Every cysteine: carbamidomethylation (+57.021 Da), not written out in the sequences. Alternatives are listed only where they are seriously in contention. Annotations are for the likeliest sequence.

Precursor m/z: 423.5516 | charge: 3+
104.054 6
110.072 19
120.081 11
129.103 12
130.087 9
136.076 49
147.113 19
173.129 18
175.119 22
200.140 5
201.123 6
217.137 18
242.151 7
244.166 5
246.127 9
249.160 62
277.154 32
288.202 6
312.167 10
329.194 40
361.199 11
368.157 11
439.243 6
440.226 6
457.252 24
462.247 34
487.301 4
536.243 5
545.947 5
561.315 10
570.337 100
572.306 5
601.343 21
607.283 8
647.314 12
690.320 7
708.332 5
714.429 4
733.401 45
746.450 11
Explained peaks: 110.072 = immonium H; 175.119 = y1; 361.199 = y2; 368.157 = b3; 462.247 = y3; 536.243 = b5; 561.315 = y4; 607.283 = b6; 690.320 = b7-H2O; 708.332 = b7; 733.401 = y6
Putative peptide: TEHPAATVTWR
Confidence: 99%
Alternatives: nothing close
Elemental formula: C56H85N17O17; Calculated monoisotopic mass: 1267.6309 Da; Error: +1.6 ppm; Share of listed intensity explained: 25%; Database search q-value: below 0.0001; Species: Homo sapiens; Observed mass: 1267.633 Da; Order taken from the database: T1-H3, P4-A5

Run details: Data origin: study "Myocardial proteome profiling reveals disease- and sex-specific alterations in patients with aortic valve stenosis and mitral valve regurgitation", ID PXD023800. The sample was sourced from Homo sapiens. Sample details: run type: pooled QC; method: Q Exactive HF-X, label-free data-dependent acquisition, unfractionated. The protein sample was treated with trypsin for digestion. Tandem mass spectra were obtained by HCD.